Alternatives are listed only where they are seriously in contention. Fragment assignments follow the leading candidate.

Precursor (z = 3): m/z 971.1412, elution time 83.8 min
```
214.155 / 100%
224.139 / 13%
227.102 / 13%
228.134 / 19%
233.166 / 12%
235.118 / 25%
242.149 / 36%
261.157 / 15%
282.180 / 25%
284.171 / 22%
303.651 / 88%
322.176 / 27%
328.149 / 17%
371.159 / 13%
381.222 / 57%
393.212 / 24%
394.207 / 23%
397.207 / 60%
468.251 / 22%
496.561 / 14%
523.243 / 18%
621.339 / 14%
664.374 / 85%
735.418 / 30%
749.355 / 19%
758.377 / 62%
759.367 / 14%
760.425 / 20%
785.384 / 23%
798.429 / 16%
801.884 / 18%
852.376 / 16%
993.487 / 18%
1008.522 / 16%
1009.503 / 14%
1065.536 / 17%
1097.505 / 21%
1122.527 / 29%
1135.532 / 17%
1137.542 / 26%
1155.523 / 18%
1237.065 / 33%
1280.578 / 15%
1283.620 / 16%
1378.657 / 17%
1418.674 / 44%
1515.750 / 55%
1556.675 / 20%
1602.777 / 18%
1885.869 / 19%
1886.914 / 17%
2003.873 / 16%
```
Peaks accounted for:
  284.171 y2
  381.222 y3
  468.251 y4
  664.374 y6
  735.418 y7
  993.487 y9
  1122.527 y10
  1418.674 y13
  1515.750 y14
  758.377 y14++
  1602.777 y15
  801.884 y15++
  1885.869 y18
  1137.542 y22++
  242.149 b2
  749.355 y14-H2O++
  224.139 b2-H2O
  322.176 b3-NH3
  393.212 b4-NH3
  1008.522 b10-H2O
  1009.503 b10-NH3
  1065.536 b11-H2O
  1378.657 b14-H2O
  214.155 a2
  227.102 int(PE)
  235.118 int(PH)
  282.180 int(LPA)
  394.207 int(PPAQ)
  397.207 int(PALD)
Sequence: QLPALDGSLMGPESPPAQEEEAPVSPHK
Chance of being right: 0.90
Mods: none; Chemical formula: C126H199N33O44S; Monoisotopic mass: 2910.4069 Da; Precursor mass error: -1.8 ppm; Order taken from the database: Q1-L2, P3-D6, G7-M10, G11-E13, P16-Q18, P23-V24, H27-K28

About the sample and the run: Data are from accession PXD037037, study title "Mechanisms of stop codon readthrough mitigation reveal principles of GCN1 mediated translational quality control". Organisms in this study: Caenorhabditis elegans and Homo sapiens. For digestion, trypsin was used. Acquisition details: instrument Q Exactive HF, fragmentation HCD.